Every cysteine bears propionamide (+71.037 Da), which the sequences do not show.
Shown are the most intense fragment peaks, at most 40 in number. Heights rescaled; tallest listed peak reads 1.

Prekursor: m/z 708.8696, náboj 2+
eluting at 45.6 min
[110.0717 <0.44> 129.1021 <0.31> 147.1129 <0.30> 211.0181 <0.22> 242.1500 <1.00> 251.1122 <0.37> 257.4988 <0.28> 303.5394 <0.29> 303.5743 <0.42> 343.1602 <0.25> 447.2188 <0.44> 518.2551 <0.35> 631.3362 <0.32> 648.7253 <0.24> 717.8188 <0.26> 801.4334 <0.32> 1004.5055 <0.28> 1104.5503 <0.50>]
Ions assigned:
mz,ion
147.1129,y1 +K
447.2188,y4 +GNE
518.2551,y5 +A
631.3362,y6 +L
801.4334,y8 +GL
1104.5503,y11 +TSD
242.1500,b3 +GAL
129.1021,y1-H2O
Possible identities:
1. GALATSDGLLAGNEK | 99%
Monoisotopic mass: 1415.7256 Da
Share of listed intensity explained: 54%
Cleavages seen: 7 of 14
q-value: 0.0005
Neutral mass: 1415.725 Da
Peptide ends: one end was not made by the enzyme
Stretches of unproven order: G1-L3, T5-D7, G8-L9, G12-E14

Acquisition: The sample analysed here came from Bos taurus. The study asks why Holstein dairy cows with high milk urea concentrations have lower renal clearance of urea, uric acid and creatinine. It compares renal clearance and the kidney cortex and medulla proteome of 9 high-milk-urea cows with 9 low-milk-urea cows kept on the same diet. Recorded for this sample: strain: German Holstein; material: kidney cortex and medulla; medium: total mixed ration, 15% crude protein. The digesting enzyme was trypsin. MS instrument: Q Exactive HF.